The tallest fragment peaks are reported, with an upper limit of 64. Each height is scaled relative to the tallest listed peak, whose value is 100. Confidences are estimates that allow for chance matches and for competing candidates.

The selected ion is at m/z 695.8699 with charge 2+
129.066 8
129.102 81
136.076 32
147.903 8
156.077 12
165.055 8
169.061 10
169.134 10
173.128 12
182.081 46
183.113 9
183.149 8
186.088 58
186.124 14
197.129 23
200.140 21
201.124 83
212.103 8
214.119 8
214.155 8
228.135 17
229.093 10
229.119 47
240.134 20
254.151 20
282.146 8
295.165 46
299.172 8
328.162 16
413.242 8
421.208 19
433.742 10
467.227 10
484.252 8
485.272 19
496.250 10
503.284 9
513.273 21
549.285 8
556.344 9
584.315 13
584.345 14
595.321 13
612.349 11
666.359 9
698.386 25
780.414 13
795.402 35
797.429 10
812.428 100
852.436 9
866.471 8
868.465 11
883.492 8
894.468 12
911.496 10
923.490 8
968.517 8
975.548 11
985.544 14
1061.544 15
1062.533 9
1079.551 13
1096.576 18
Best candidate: DLAKGVNNVGQIY, 99%
Mods: none | Monoisotopic mass: 1389.7252 Da | Error: +0.0 ppm | Backbone bonds with an ion: 9 of 12 | Protein's organism: Caenorhabditis elegans | Residues the ladder does not order: D1-L2, A3-G5
Labelled peaks: 136.076 is Y immonium, 182.081 is y1, 186.088 is int(GQ), 186.124 is int(KG), 200.140 is int(AK), 201.124 is a2, 214.119 is int(VN), 229.093 is int(NN), 229.119 is b2, 282.146 is b3-18, 295.165 is y2, 299.172 is int(GQI), 328.162 is int(VNN), 485.272 is b5, 556.344 is a6, 584.345 is b6, 698.386 is b7, 795.402 is b8-17, 812.428 is b8, 894.468 is b9-17, 911.496 is b9, 968.517 is b10, 1079.551 is b11-17, 1096.576 is b11

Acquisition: Sample source (organism): Caenorhabditis elegans. Conditions of this sample: strain: syp-4::ha(ie29); gfp::cosa-1(meIs8); genotype: HA-tagged SYP-4, GFP-tagged COSA-1; material: meiotic nuclei from germline; time: young adult (48 hours after L1); medium: peptone-enriched nematode growth medium with E. coli OP50; treatment: bait: anti-HA antibody (SYP-4::HA); extract: anti-HA immunoprecipitation, in-gel digestion. Digest: chymotrypsin.